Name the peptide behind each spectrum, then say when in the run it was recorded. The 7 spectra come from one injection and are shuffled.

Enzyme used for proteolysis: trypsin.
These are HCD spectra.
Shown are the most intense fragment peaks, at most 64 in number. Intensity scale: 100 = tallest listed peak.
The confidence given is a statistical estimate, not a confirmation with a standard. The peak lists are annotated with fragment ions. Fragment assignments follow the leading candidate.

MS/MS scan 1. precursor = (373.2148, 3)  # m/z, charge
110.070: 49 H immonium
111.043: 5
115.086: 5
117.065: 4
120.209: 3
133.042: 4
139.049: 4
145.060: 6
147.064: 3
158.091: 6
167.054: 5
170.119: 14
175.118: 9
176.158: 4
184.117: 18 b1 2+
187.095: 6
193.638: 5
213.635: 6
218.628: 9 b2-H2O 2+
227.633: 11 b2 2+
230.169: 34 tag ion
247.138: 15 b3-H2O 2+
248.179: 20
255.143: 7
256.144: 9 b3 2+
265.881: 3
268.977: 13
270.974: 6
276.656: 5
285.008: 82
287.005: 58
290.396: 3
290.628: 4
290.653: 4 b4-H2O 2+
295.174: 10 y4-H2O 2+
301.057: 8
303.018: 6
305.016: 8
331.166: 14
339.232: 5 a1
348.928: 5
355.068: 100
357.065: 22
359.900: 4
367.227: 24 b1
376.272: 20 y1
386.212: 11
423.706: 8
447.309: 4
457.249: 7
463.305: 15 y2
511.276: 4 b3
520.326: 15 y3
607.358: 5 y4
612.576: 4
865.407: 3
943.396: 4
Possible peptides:
#1 [TMT6plex]-HSGSGSK[TMT6plex] (0.98)
RT: 6.9 min

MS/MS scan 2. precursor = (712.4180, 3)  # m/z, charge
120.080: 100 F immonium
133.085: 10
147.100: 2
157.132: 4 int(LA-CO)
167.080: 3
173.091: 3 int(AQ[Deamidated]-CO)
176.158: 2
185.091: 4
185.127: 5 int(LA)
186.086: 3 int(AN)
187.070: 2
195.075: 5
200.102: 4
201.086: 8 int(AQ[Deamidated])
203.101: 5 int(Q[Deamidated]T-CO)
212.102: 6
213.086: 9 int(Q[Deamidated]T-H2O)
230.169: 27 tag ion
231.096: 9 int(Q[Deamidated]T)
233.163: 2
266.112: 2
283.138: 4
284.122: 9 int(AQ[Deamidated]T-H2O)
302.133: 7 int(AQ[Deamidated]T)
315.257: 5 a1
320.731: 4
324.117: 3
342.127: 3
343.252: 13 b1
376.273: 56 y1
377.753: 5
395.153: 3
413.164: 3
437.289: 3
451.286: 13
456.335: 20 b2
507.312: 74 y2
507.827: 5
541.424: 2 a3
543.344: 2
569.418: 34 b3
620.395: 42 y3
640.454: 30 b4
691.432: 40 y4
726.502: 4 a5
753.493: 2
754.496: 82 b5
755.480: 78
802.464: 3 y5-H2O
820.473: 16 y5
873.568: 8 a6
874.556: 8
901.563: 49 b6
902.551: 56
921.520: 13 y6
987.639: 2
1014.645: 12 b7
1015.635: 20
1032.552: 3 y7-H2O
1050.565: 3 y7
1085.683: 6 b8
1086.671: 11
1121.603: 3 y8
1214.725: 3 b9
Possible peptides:
#1 [TMT6plex]-ILLANFLAQ[Deamidated]TEALMK[TMT6plex] (0.99)
RT: 43.3 min

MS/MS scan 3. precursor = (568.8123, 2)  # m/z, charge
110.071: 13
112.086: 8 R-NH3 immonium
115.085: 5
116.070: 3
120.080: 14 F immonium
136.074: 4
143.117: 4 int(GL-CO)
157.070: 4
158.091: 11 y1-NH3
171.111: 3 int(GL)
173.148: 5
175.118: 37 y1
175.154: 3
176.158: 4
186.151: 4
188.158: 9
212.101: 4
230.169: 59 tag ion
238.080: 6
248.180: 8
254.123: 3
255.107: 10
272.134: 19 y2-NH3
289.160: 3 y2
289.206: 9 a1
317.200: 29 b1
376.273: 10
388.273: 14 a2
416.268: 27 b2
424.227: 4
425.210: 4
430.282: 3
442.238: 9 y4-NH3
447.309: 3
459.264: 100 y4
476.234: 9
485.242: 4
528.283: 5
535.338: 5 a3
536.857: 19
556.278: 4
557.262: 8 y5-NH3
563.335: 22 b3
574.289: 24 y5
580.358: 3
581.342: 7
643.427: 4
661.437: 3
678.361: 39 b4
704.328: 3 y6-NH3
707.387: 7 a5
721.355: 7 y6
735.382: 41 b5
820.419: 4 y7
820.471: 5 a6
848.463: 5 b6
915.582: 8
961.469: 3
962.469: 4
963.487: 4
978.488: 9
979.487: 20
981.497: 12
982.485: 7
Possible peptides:
#1 [TMT6plex]-SVFN[Deamidated]GLNR (0.99)
RT: 15.4 min

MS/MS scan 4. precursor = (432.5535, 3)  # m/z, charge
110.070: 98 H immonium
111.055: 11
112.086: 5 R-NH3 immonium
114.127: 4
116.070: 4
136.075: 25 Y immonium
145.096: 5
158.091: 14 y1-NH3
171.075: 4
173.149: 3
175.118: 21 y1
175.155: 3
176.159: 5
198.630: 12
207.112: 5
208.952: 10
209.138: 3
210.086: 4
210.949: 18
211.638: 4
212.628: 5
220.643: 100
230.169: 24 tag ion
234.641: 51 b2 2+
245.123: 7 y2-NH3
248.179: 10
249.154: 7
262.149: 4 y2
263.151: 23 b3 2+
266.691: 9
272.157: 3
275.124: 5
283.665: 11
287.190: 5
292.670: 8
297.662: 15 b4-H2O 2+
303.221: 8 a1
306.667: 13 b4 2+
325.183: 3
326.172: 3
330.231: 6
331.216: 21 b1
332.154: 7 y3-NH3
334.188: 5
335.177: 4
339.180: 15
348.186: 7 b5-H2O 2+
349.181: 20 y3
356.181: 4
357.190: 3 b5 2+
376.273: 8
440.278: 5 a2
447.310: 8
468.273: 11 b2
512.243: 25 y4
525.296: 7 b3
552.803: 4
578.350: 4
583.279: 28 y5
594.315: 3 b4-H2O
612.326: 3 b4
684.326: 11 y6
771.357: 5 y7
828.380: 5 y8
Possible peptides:
#1 [TMT6plex]-THGSTAYSSR (0.99)
RT: 7.5 min

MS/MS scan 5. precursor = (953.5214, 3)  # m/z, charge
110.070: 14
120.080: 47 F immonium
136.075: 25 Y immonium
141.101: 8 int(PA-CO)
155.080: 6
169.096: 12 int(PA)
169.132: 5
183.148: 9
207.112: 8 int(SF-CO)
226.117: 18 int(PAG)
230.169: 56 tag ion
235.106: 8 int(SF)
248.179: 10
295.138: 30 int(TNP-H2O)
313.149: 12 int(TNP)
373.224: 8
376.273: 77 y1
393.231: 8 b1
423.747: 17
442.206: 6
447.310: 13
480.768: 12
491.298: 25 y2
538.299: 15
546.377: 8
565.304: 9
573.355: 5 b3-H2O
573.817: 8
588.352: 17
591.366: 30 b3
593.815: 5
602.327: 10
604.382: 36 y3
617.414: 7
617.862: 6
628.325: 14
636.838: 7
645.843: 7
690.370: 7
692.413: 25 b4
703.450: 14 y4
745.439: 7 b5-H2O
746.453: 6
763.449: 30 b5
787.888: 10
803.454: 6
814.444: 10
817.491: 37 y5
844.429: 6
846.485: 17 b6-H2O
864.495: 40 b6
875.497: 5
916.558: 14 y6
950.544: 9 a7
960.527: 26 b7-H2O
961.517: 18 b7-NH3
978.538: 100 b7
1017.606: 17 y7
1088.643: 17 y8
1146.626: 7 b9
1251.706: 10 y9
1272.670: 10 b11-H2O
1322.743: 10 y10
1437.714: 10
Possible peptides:
#1 [TMT6plex]-YVVTATNPAGSFVAYATVNVLDK[TMT6plex] (0.99)
RT: 33.0 min

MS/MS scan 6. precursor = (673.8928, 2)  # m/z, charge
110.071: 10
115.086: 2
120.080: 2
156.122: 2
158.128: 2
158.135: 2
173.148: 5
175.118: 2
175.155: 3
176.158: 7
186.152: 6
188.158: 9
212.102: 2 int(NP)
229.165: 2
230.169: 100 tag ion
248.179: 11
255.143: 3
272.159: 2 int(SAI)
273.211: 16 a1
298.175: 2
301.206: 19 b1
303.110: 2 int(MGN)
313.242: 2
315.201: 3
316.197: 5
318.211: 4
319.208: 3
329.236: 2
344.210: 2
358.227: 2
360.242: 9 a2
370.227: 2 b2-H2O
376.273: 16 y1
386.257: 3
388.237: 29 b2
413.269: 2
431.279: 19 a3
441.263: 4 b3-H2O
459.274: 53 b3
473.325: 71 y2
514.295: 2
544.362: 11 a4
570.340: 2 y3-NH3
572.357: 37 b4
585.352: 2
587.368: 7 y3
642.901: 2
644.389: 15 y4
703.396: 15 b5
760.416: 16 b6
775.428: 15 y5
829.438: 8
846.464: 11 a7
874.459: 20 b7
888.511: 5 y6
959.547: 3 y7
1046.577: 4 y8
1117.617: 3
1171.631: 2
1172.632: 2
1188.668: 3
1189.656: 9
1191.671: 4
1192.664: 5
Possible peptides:
#1 [TMT6plex]-ASAIMGNPK[TMT6plex] (0.99)
RT: 13.2 min

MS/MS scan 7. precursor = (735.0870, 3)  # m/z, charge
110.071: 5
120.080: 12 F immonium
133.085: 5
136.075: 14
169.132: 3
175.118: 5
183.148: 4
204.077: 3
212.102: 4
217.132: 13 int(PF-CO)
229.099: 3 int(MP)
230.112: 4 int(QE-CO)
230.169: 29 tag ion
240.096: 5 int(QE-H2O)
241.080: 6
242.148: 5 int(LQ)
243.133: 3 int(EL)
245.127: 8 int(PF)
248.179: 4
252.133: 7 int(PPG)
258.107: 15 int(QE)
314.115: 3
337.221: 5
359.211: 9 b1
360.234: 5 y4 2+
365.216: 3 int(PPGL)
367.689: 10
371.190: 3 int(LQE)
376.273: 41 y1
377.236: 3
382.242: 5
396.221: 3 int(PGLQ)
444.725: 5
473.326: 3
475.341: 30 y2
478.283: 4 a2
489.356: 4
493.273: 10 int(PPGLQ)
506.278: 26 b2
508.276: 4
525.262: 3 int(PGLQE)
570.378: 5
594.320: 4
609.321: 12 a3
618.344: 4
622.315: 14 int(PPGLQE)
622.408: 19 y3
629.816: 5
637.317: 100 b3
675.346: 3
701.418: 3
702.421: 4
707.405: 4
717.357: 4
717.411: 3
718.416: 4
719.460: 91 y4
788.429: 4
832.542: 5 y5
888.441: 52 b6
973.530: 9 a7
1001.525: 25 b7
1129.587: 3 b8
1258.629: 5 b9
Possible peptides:
#1 [TMT6plex]-EFMPPGLQELIPFVK[TMT6plex] (0.99)
RT: 37.6 min